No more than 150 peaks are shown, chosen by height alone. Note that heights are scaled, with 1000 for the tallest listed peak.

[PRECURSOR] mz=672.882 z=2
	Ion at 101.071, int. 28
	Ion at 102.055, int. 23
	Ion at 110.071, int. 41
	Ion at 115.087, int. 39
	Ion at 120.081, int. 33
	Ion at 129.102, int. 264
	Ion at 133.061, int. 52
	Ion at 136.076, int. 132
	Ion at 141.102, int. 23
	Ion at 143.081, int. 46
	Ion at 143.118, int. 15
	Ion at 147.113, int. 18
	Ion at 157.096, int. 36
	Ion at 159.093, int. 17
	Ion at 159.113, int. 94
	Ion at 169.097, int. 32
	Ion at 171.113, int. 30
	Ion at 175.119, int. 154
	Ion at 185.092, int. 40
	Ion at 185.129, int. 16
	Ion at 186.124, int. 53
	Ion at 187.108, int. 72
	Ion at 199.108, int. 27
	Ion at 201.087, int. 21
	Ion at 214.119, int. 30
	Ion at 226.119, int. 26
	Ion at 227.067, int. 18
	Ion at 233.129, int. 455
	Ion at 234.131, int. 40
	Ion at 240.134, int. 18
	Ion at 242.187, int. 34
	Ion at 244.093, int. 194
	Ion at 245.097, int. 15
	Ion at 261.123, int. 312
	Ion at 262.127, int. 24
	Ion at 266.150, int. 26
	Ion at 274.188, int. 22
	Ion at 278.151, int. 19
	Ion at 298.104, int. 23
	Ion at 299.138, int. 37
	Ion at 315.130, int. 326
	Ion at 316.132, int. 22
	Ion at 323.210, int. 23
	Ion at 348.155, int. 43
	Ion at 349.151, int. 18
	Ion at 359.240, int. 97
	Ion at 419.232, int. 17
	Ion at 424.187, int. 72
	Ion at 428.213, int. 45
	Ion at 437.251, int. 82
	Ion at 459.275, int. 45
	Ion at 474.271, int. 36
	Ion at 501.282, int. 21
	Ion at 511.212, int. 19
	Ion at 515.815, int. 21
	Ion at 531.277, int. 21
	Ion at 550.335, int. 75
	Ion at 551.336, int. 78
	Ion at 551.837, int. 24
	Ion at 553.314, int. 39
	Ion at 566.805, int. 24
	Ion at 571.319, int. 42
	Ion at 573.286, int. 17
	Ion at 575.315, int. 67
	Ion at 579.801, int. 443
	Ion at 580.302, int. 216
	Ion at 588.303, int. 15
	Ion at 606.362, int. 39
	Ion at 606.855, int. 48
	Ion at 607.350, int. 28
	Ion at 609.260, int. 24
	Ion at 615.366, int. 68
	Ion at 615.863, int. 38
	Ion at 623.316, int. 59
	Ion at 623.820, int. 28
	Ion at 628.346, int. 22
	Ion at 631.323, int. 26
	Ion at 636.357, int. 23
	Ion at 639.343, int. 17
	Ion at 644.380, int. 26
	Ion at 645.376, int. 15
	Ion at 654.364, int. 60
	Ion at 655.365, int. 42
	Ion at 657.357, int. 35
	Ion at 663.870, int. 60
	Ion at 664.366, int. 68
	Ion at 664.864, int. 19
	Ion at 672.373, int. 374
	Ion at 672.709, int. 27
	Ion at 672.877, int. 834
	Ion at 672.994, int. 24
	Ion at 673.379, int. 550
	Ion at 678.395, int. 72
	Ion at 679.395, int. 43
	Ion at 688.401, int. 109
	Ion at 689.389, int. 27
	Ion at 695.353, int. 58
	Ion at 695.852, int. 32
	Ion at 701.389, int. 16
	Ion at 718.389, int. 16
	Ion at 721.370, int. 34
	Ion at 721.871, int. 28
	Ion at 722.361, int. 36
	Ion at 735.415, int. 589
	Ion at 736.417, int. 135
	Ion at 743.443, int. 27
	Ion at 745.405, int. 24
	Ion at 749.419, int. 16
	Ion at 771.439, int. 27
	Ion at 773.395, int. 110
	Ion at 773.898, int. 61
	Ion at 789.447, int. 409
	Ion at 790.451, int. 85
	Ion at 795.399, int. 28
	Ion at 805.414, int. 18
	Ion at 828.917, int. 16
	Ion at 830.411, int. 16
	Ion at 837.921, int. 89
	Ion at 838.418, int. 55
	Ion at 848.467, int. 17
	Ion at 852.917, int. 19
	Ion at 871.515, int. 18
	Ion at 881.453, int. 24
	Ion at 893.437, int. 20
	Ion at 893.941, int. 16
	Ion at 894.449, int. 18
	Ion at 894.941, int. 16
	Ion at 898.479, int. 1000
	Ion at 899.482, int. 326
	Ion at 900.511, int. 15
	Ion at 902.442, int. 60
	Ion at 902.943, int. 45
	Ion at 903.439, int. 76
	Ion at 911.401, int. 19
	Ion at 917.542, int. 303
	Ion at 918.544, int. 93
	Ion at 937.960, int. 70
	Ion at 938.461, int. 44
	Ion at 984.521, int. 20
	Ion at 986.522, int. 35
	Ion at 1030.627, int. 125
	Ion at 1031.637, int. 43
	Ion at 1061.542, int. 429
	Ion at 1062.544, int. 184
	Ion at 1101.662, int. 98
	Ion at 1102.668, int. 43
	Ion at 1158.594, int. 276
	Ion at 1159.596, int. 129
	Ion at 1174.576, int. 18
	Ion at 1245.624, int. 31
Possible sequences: {"DQALKTLTDIAR": 0.99}
PTMs: none; Calculated mass: 1343.7409 Da; Share of listed intensity explained: 34%; Backbone bonds with an ion: 10 of 11; Species: Akkermansia muciniphila; Measured neutral mass: 1343.749 Da
Assigned peaks:
- 101.071: imm(Q)
- 175.119: y(1)
- 227.067: b(2)-NH3
- 244.093: b(2)
- 245.097: b(2)+i
- 298.104: b(3)-NH3
- 315.130: b(3)
- 316.132: b(3)+i
- 359.240: y(3)
- 428.213: b(4)
- 459.275: y(8)^2
- 474.271: y(4)
- 515.815: y(9)^2
- 551.336: y(10)^2
- 551.837: y(10)^2+i
- 575.315: y(5)
- 606.362: y(11)-H2O^2
- 606.855: y(11)-NH3^2
- 615.366: y(11)^2
- 615.863: y(11)^2+i
- 639.343: b(6)-H2O
- 657.357: b(6)
- 663.870: precursor-H2O^2
- 664.366: precursor-NH3^2
- 664.864: precursor-NH3^2+i
- 672.877: precursor^2
- 673.379: precursor^2+i
- 688.401: y(6)
- 771.439: y(7)-H2O
- 789.447: y(7)
- 790.451: y(7)+i
- 900.511: y(8)-NH3
- 917.542: y(8)
- 918.544: y(8)+i
- 986.522: b(9)
- 1030.627: y(9)
- 1031.637: y(9)+i
- 1101.662: y(10)
- 1102.668: y(10)+i
Likely interfering peptide: VSPYYGQIYVR [z=2] - b(2) 187.108, y(2) 274.188, y(3) 437.251, y(4) 550.335, y(5) 678.395, y(6) 735.415, y(7) 898.479, y(8) 1061.542, y(9) 1158.594, y(10) 1245.624

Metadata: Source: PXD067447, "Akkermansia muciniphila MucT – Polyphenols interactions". The sample was taken from Akkermansia muciniphila ATCC BAA-835. Recorded for this sample: strain: MucT (ATCC BAA-835); material: cells; medium: basal medium; treatment: vehicle control; time: 21 h. Proteins were digested with trypsin. Spectra were acquired by HCD fragmentation; the instrument was Orbitrap Exploris 480.